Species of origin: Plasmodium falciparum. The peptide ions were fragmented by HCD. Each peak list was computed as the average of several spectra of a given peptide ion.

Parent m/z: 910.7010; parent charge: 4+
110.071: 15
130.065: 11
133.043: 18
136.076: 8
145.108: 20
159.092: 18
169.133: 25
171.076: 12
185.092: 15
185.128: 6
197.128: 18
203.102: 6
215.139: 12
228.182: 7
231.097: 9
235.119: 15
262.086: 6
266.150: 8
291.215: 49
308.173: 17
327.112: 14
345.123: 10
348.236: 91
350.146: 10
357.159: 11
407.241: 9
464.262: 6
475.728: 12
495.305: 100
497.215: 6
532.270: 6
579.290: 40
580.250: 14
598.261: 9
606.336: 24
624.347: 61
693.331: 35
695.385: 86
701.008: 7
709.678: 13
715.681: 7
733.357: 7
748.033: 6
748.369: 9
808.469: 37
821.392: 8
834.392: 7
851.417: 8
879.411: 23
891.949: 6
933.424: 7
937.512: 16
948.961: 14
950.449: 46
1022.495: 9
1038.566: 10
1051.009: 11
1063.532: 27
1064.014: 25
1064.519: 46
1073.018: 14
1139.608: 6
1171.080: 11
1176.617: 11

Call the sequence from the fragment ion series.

Precursor: m/z 910.7010; charge: 4+; neutral mass: 3638.775 Da.

y ladder, read from the C-terminal end, beginning with water plus a proton (19.018):
y1 291.215: +272.197 = K(+144.10)
y2 348.236: +57.021 = G
y3 495.305: +147.069 = F
y4 624.347: +129.042 = E
y5 695.385: +71.038 = A
y6 808.469: +113.084 = L/I
y7 937.512: +129.043 = E
y8 1038.566: +101.054 = T
y9 1139.608: +101.042 = T
Subtracting the last y ion from MH+: 2500.17 = a stretch of undetermined residues

b series (read from the N-terminus; start 1.007, a proton):
b1 308.173: +307.166 = Y with the terminal +144.10
b2 407.241: +99.068 = V
b3 464.262: +57.021 = G
b4 579.290: +115.028 = D
b5 693.331: +114.041 = N
b6 879.411: +186.080 = W
b7 950.449: +71.038 = A
b8 1063.532: +113.083 = L/I
b9 1176.617: +113.085 = L/I

The complement of y 1139.608 lies 1324.56 from b 1176.617: a stretch of undetermined residues

These singly charged ions give only part of the sequence: [+144.1021]-YVGDNWALL<1324.56>TTELAEFGK[+144.1021]. Any L could be I.

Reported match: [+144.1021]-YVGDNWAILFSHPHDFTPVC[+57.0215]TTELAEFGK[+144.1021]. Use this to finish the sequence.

The gap of 1324.56 is FSHPHDFTPVC[+57.0215], calculated 1324.566.
Calculated mass 3638.775 Da; observed 3638.775 Da.

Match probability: 99%
Fragment assignments: 291.22 y1, 348.24 y2, 495.31 y3, 624.35 y4, 695.39 y5, 808.47 y6, 937.51 y7, 1038.57 y8, 1139.61 y9, 308.17 b1, 407.24 b2, 464.26 b3, 579.29 b4, 693.33 b5, 879.41 b6, 950.45 b7, 1063.53 b8, 1176.62 b9, 948.96 b15^2+, 1022.50 b16^2+, 1073.02 b17^2+, 715.68 b17^3+, 748.03 b18^3+, 1171.08 b19^2+, 834.39 b20^3+, 606.34 y4-H2O, 933.42 b7-NH3, 1064.01 b17-H2O^2+, 851.42 a6, 169.13 int PV-CO, 185.09 int TT-H2O, 185.13 int AI, 197.13 int PV, 203.10 int TT, 231.10 int TE, 235.12 int HP, 262.09 int C[+57.0215]T, 350.15 int PHD, 357.16 int PVC[+57.0215], 497.22 int PHDF, 598.26 int PHDFT, 110.07 H immonium, 133.04 C(cam) immonium, 136.08 Y immonium, 159.09 W immonium, 145.11 whole tag, 748.37 b18^3+ isotope, 1064.52 b17-H2O^2+ isotope